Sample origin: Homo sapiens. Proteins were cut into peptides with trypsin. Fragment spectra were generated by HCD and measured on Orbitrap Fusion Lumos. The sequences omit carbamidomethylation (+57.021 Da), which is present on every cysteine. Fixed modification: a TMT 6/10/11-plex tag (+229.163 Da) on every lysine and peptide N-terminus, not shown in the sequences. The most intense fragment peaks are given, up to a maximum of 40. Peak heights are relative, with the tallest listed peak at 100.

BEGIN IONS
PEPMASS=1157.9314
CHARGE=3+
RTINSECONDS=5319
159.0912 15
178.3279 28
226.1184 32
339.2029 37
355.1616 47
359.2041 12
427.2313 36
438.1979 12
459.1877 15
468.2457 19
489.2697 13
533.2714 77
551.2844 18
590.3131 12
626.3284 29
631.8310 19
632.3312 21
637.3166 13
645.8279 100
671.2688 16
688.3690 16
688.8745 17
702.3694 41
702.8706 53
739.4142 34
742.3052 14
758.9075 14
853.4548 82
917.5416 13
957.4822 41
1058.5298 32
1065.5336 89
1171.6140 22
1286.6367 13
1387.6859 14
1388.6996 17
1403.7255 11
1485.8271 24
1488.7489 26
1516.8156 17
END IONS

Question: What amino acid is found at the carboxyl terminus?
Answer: Residue: arginine (R).

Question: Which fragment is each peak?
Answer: 359.2041 = y3 | 957.4822 = y8 | 1058.5298 = y9 | 1171.6140 = y10 | 1286.6367 = y11 | 1387.6859 = y12 | 1488.7489 = y13 | 489.2697 = b2 | 626.3284 = b3 | 739.4142 = b4 | 853.4548 = b5 | 427.2313 = b5^2+ | 1065.5336 = b7 | 533.2714 = b7^2+ | 645.8279 = b9^2+ | 1403.7255 = b10 | 702.3694 = b10^2+ | 1516.8156 = b11 | 758.9075 = b11^2+ | 637.3166 = b9-NH3^2+ | 226.1184 = PQ internal | 339.2029 = PQL internal | 355.1616 = PEQ internal | 438.1979 = PDPQ internal | 468.2457 = IPEQ internal | 551.2844 = PDPQL internal | 702.8706 = b10^2+ 13C | 1388.6996 = y12 13C

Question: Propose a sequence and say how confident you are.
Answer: MQHLNPDPQLIPEQITTDITPECLVSPR - 99%

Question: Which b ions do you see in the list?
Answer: b2, b3, b4, b5, b7, b9, b10 and b11.

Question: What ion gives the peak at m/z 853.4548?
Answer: It is b5 at m/z 853.4548: the first 5 residues (MQHLN), charge 1+.